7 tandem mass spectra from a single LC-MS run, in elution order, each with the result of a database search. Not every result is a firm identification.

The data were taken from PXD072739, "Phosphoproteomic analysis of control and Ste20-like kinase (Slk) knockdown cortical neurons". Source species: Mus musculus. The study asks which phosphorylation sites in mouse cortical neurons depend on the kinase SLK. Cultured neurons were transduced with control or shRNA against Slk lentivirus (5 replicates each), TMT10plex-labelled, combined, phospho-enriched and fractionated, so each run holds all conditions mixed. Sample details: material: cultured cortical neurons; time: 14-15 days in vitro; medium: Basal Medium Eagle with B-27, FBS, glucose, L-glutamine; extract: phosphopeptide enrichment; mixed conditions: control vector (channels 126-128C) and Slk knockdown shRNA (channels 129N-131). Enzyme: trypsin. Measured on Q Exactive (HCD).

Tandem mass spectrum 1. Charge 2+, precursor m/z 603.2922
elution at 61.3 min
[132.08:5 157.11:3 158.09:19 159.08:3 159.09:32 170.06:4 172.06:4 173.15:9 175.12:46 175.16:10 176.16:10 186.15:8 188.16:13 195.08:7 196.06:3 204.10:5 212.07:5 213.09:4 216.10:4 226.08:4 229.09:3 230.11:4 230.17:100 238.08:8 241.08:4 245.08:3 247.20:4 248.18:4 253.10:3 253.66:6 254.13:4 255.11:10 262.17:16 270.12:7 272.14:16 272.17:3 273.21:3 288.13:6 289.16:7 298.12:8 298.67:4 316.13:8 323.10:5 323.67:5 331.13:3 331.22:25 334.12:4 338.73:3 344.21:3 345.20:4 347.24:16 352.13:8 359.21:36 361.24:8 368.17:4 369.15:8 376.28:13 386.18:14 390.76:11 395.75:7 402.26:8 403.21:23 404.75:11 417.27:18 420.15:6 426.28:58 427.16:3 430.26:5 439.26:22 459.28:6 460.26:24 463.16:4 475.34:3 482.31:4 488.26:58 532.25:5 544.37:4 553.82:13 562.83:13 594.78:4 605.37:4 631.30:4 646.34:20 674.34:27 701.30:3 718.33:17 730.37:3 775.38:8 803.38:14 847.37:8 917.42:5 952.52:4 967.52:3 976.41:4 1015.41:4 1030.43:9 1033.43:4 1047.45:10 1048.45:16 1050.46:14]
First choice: (+229.16)-Q(+0.98)EWENNR - 99%
Matched intensity: 48%
Ion assignments: y1-H2O 157.11, y1-NH3 158.09, immonium W 159.09, y1 175.12, intact tag 230.17, y2-NH3 272.14, y2 289.16, a1 331.22, b1 359.21, y3-NH3 386.18, y3 403.21, a2 460.26, b2 488.26, y4 532.25, parent-NH3++ 594.78, a3 646.34, b3 674.34, y5-NH3 701.30, y5 718.33, a4 775.38, b4 803.38, y6 847.37, b5 917.42

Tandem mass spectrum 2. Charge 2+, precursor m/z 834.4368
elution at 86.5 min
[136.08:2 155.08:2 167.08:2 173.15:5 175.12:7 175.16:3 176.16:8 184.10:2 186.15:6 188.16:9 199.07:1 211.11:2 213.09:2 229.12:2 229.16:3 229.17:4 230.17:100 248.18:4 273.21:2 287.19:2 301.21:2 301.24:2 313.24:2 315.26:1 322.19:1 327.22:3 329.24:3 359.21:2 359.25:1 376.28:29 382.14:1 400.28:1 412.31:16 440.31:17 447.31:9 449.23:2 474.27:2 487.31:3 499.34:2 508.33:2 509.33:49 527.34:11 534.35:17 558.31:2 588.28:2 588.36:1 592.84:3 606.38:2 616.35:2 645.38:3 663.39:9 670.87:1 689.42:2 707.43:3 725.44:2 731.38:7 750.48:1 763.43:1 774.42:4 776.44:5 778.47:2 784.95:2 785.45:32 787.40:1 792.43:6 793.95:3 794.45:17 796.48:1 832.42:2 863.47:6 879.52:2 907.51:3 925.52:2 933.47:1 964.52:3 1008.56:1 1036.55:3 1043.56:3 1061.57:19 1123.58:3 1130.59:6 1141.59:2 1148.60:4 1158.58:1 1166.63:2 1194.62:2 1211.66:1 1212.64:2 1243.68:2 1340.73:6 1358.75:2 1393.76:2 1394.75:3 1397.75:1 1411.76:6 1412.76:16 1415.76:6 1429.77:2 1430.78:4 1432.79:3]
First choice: (+229.16)-PLS(+79.97)PTAEESAK(+229.16) - 99%
Matched intensity: 61%
Ion assignments: intact tag 230.17, b1 327.22, y1-NH3 359.25, y1 376.28, a2 412.31, b2 440.31, y2 447.31, b3-H3PO4 509.33, y3 534.35, b4-H3PO4 606.38, y4-H2O 645.38, y4 663.39, b5-H3PO4 707.43, y5-H2O 774.42, b6-H3PO4 778.47, parent-H3PO4++ 785.45, b5-H2O 787.40, y5 792.43, y6 863.47, b7-H3PO4 907.51, y7 964.52, b8-H3PO4 1036.55, y8-H2O 1043.56, y8 1061.57, b9-H3PO4 1123.58, y9-H3PO4 1130.59, b10-H3PO4 1194.62, y10-H3PO4 1243.68

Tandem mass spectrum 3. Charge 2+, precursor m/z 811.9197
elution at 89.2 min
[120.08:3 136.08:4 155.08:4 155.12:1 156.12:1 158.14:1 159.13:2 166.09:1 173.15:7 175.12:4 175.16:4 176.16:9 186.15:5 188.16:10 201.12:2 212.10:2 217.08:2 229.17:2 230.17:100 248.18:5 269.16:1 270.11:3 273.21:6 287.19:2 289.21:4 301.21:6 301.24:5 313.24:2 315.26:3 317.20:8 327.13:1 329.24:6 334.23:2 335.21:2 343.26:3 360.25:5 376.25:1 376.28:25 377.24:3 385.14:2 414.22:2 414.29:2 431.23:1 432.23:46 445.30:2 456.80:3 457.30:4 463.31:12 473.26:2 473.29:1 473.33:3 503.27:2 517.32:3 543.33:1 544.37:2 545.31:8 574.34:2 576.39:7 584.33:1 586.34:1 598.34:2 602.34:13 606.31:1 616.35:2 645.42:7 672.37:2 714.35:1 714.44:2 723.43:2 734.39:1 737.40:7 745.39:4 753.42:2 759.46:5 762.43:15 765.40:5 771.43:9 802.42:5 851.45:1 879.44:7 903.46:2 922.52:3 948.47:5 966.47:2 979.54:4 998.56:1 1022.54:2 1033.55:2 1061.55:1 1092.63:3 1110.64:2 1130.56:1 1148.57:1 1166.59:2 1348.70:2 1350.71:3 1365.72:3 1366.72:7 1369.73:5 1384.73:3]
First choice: (+229.16)-SDLGYNS(+79.97)LSK(+229.16) via the M+1 peak - 99%
Matched intensity: 60%
Ion assignments: immonium Y 136.08, intact tag 230.17, a1 289.21, b1 317.20, y1 376.28, b2-H2O 414.22, b2 432.23, y2-H2O 445.30, y2 463.31, a3 517.32, b3 545.31, a4 574.34, y3 576.39, b4-H2O 584.33, b4 602.34, y4-H3PO4 645.42, a5 737.40, y5-H3PO4 759.46, parent-H3PO4++ 762.43, b5 765.40, parent-H2O++ 802.42, a6 851.45, b6 879.44, y6-H3PO4 922.52, b7-H3PO4 948.47, y7-H3PO4 979.54, b8-H3PO4 1061.55, y8-H3PO4 1092.63, b9-H3PO4 1148.57

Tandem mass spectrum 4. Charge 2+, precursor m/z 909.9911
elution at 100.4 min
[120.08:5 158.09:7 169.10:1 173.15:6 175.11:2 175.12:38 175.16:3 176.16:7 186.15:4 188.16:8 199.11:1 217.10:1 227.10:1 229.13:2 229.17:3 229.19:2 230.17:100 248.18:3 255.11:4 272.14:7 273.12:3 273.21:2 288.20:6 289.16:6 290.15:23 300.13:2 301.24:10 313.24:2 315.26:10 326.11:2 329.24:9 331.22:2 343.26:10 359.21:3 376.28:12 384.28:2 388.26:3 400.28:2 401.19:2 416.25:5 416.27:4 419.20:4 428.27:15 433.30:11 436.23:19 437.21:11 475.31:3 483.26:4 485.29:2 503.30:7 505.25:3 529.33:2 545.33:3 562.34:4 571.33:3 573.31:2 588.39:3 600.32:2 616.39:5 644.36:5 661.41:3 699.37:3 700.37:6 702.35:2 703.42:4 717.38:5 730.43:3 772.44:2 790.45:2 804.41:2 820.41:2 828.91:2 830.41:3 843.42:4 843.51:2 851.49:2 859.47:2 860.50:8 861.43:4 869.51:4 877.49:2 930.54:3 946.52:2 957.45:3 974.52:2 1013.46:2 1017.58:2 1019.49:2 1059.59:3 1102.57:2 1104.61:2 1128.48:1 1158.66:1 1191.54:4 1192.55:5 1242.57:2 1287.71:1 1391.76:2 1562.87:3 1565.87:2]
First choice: (+229.16)-VSSLSSSLS(+79.97)VEGK(+229.16) via the M+1 peak - 95%
Matched intensity: 39%
Ion assignments: intact tag 230.17, a1 301.24, b1 329.24, y1 376.28, b2 416.27, y2 433.30, a3 475.31, b3-H2O 485.29, b3 503.30, y3 562.34, a4 588.39, b4 616.39, y4 661.41, b5 703.42, y5-H3PO4 730.43, b6-H2O 772.44, b6 790.45, y6-H3PO4 843.51, b7-H2O 859.47, parent-H3PO4++ 860.50, b7 877.49, y7-H3PO4 930.54, y8-H3PO4 1017.58, b9-H3PO4 1059.59, y9-H3PO4 1104.61, b10-H3PO4 1158.66, b11-H3PO4 1287.71, y12-H3PO4 1391.76

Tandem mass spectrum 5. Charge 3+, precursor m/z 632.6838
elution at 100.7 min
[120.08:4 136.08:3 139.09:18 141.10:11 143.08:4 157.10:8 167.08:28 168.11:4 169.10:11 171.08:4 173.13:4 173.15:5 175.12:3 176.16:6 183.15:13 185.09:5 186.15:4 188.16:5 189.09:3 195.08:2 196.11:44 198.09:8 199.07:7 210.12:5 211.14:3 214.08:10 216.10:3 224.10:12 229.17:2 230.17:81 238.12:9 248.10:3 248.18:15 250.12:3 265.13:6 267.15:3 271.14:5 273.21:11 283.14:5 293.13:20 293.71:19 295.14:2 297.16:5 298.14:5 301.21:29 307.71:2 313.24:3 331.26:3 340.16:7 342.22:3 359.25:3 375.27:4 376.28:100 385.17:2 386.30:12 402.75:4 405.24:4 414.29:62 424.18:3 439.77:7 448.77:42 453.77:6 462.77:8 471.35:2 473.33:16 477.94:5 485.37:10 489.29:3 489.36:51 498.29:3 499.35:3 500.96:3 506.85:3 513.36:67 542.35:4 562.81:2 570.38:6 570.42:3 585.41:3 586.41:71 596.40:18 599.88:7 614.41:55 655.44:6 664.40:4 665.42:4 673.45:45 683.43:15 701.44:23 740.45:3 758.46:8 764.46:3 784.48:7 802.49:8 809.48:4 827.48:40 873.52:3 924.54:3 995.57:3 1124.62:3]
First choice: (+229.16)-ALVTSGS(+79.97)PAESPLK(+229.16) via the M+1 peak - 99%
Matched intensity: 68%
Ion assignments: internal PA-CO 141.10, internal SP-CO 157.10, internal SP-H2O 167.08, internal PA 169.10, internal TS-H2O 171.08, internal PL-CO 183.15, internal SP 185.09, internal TS 189.09, internal PL 211.14, intact tag 230.17, a1 273.21, y3++ 293.71, internal PAE 298.14, b1 301.21, y1-NH3 359.25, y1 376.28, internal PAES 385.17, a2 386.30, b2 414.29, y2-H2O 471.35, a3 485.37, y2 489.36, b3 513.36, y3 586.41, b4-H2O 596.40, b4 614.41, y4-H2O 655.44, y4 673.45, b5-H2O 683.43, b5 701.44, b6-H2O 740.45, b6 758.46, y5-H2O 784.48, y5 802.49, b7-H3PO4 827.48, y6 873.52, b8-H3PO4 924.54, b9-H3PO4 995.57, b10-H3PO4 1124.62

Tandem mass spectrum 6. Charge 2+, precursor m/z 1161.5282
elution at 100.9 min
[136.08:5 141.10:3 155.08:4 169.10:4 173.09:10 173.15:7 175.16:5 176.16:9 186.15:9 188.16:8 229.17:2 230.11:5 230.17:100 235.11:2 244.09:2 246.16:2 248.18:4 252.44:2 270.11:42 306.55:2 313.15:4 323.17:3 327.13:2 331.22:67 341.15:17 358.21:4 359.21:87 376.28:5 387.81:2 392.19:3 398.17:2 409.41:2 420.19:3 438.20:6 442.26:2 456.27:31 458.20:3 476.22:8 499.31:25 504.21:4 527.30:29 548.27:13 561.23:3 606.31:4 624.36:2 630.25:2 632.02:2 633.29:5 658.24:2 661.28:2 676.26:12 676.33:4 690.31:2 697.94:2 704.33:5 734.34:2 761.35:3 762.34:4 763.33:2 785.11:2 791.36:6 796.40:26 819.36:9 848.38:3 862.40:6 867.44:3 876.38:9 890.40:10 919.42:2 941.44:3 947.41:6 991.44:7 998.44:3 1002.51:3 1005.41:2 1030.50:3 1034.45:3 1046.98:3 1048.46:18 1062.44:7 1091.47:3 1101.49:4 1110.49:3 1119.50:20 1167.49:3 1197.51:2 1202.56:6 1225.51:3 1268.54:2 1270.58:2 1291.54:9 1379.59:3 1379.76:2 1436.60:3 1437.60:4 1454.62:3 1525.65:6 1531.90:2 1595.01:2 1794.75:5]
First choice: none found

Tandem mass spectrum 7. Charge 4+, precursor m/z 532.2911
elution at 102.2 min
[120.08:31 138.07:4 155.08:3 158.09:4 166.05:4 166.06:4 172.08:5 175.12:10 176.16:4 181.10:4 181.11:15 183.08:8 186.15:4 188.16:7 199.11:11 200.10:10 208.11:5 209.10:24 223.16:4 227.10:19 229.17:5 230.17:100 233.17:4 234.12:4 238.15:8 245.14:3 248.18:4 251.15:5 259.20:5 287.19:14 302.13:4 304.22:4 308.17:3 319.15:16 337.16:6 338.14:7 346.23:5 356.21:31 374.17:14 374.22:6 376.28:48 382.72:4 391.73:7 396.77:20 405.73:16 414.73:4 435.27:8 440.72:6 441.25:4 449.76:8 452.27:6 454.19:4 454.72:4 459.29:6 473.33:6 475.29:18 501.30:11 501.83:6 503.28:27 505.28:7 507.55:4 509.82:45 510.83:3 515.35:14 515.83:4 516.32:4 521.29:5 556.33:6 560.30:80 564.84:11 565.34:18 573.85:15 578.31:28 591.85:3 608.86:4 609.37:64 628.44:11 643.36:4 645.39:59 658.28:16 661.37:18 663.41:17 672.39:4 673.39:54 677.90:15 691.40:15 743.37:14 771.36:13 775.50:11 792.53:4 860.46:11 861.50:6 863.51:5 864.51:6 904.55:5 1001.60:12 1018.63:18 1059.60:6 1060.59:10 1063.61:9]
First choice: (+229.16)-GS(+79.97)FGLHAQPEFLRK(+229.16) via the M+1 peak - 99%
Matched intensity: 66%
Ion assignments: immonium F 120.08, internal HA-CO 181.11, internal PE-CO 199.11, internal AQ 200.10, internal HA 209.10, internal LH-CO 223.16, internal PE 227.10, intact tag 230.17, internal LH 251.15, a1 259.20, b1 287.19, internal GLH 308.17, internal HAQ 337.16, b2-H3PO4 356.21, internal PEF 374.17, y1 376.28, y4++ 396.77, b6-H3PO4++ 405.73, b7-H3PO4++ 441.25, y9+++ 452.27, b2 454.19, b6++ 454.72, y6-NH3++ 501.30, b3-H3PO4 503.28, b8-H3PO4++ 505.28, parent-H3PO4++++ 507.55, y6++ 509.82, y2-NH3 515.35, b4-H3PO4 560.30, y7-H2O++ 564.84, y7-NH3++ 565.34, y7++ 573.85, y8++ 609.37, y3-NH3 628.44, internal PEFLR 643.36, b4 658.28, b5-H3PO4 673.39, y9++ 677.90, a5 743.37, b5 771.36, y4-NH3 775.50, y4 792.53, y5-NH3 904.55, y6-NH3 1001.60, y6 1018.63